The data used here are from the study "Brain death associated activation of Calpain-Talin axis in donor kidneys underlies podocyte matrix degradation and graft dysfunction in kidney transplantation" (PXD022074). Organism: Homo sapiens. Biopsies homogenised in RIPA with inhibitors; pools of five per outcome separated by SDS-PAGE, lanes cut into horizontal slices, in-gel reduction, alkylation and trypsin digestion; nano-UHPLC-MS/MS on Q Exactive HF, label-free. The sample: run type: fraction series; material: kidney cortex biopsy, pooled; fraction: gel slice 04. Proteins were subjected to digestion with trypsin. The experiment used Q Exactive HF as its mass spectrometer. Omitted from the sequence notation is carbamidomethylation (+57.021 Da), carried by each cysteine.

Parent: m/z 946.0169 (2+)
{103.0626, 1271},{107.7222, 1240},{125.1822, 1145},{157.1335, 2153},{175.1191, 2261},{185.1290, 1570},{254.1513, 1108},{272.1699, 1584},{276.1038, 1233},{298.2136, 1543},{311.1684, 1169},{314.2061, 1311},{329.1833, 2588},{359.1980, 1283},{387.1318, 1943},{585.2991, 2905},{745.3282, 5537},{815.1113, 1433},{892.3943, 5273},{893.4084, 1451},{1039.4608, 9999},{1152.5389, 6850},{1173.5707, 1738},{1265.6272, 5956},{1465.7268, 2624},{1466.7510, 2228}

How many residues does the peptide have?
Length: 16 residues.

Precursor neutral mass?
1890.019 Da, the result of (m/z minus 1.00728) times 2.

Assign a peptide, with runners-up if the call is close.
1) AILQSLLLFFCPESPR	90%

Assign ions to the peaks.
y1 (175.1191), y2 (272.1699), y3 (359.1980), y5 (585.2991), y6 (745.3282), y7 (892.3943), y8 (1039.4608), y9 (1152.5389), y10 (1265.6272), y12 (1465.7268), b2 (185.1290), b3 (298.2136), a2 (157.1335), internal LQS-H2O (311.1684), internal SLL (314.2061), internal LQS (329.1833), internal CPE (387.1318)

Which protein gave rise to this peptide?
Solute carrier family 2, facilitated glucose transporter member 2 (SLC2A2, P11168), residues 229 to 244.